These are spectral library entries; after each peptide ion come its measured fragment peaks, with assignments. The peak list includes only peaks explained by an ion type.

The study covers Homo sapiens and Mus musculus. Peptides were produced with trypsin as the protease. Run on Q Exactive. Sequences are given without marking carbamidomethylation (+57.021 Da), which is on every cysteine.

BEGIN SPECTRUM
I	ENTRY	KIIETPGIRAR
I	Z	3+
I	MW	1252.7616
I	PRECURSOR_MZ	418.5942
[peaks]
899.502,4.4% y8
882.470,4.7% y8-NH3
753.435,3.4% y7-NH3
669.414,7.5% y6
652.388,10.9% y6-NH3
568.334,5.5% b5-NH3
563.339,51.4% y10²⁺
506.798,100.0% y9²⁺
497.791,3.3% y9-H2O²⁺
450.255,22.8% y8²⁺
441.251,4.4% y8-H2O²⁺
413.253,8.6% p-NH3³⁺+i
412.919,6.9% p-NH3³⁺
385.735,33.9% y7²⁺
335.211,15.7% y6²⁺
326.698,9.1% y6-NH3²⁺
224.175,3.5% b2-H2O
175.118,22.3% y1
112.087,4.8% immonium R-NH3
102.055,7.5% immonium E
101.108,6.8% a1
END SPECTRUM
Probability correct: 0.99

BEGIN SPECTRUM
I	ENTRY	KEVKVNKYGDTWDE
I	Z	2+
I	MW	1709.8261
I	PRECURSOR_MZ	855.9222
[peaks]
1448.777,25.2% b12
1161.617,34.8% b10
1127.467,47.4% y9
826.521,29.3% b7
782.395,100.0% b13²⁺
724.888,28.3% b12²⁺
485.307,33.0% b4
357.213,43.1% b3
258.143,32.1% b2
END SPECTRUM
Probability correct: 0.99

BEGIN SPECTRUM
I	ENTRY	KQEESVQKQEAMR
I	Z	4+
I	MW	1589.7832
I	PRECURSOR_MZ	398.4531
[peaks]
634.297,75.1% y5
617.269,28.0% y5-NH3
602.278,38.3% b5
585.256,15.4% b5-NH3
584.268,25.8% b5-H2O
538.777,13.6% y9²⁺
515.246,17.4% b4
506.238,37.8% y4
437.218,100.0% y7-NH3²⁺
436.724,90.8% y7-H2O²⁺
386.203,28.7% b3
377.196,41.1% y3
306.159,40.5% y2
257.161,26.5% b2
240.134,49.9% b2-NH3
239.150,39.1% b2-H2O
175.118,46.7% y1
158.091,12.8% y1-NH3
120.081,11.4% b2-H2O²⁺
END SPECTRUM
Probability correct: 0.99